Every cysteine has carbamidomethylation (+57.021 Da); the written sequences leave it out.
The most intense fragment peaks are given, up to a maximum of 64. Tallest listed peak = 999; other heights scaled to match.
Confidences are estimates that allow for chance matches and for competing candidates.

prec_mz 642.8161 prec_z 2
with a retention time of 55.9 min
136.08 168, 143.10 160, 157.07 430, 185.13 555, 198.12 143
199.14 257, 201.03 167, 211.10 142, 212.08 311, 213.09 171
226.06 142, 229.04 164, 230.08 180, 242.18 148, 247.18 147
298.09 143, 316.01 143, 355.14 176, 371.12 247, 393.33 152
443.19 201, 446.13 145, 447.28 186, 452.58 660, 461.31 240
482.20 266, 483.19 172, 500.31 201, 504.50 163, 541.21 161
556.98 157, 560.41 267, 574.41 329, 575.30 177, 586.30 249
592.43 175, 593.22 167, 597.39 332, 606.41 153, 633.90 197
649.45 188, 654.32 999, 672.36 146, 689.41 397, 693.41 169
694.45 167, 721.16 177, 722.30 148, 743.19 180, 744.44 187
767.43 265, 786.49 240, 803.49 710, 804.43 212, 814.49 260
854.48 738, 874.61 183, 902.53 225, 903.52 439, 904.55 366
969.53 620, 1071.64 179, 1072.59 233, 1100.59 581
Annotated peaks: {"371.12": "y2", "500.31": "y3", "597.39": "y4", "654.32": "y5", "854.48": "y7", "969.53": "y8", "1100.59": "y9", "298.09": "b3-18", "157.07": "a2", "1072.59": "a10", "185.13": "y1 or b2", "767.43": "y6 or b8-18", "633.90": "p-18^2+"}
Best match: ALMDSLGPEWR[Label:13C(6)15N(4)]
ID confidence: 0.99
Modified residues: a heavy SILAC label on R11
Molecular formula: C50[13C]6H87N11[15N]4O17S
Monoisotopic mass: 1283.6208 Da
Error: -2.4 ppm
Matched intensity: 33%
Species: Homo sapiens
Neutral mass: 1283.618 Da
Order taken from the database: A1-L2, S5-L6, W10-R11

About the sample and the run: Biological source: Homo sapiens. The study maps the human mitochondrial TOM complex interactome and identifies TRABD as a new interactor. In this dataset, HEK293 cells were treated with TRABD siRNA or non-targeting siRNA, SILAC labelled, and lysates were mixed to measure the effect of TRABD knockdown on the cellular proteome, in four biological replicates with a label switch. Protease used: trypsin. Mass spectrometer Orbitrap Ascend, fragmentation HCD. The fragment scans are low resolution (about ±0.5 m/z).